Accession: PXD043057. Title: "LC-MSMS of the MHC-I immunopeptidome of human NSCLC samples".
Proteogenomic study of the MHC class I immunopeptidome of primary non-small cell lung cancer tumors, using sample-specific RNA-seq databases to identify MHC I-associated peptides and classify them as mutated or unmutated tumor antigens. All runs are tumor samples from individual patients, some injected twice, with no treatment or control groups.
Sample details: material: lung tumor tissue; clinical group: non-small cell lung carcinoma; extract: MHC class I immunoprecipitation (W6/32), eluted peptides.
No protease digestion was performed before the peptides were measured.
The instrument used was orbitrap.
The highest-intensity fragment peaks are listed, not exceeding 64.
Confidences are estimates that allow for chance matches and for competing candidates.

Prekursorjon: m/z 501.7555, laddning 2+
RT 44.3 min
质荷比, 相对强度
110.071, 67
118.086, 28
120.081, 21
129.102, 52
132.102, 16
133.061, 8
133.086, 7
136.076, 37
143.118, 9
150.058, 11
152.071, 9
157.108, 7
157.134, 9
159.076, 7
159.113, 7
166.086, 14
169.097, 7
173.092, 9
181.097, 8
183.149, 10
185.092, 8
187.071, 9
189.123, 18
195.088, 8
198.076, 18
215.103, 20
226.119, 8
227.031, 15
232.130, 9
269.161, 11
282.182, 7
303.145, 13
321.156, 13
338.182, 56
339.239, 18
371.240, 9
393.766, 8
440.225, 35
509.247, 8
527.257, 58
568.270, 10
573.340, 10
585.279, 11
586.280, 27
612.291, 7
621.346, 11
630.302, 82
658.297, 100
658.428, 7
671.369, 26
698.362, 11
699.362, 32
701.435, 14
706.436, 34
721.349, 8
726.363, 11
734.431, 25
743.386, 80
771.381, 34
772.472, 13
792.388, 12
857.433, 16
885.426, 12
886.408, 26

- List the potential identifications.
  1. RPADSMLNV | confident

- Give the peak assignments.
  118.086 -> y1 | 215.103 -> y2-NH3 | 232.130 -> y2 | 440.225 -> b4 | 509.247 -> b5-H2O | 527.257 -> b5 | 630.302 -> a6 | 658.297 -> b6 | 743.386 -> a7 | 771.381 -> b7 | 857.433 -> a8 | 885.426 -> b8

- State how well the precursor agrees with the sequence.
  The calculated value is m/z 501.7555, and the resulting error is 0.0 ppm.

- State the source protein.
  Immediate early response gene 2 protein (IER2, Q9BTL4), residues 207 to 215.

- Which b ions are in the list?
  b4, b5, b6, b7 and b8.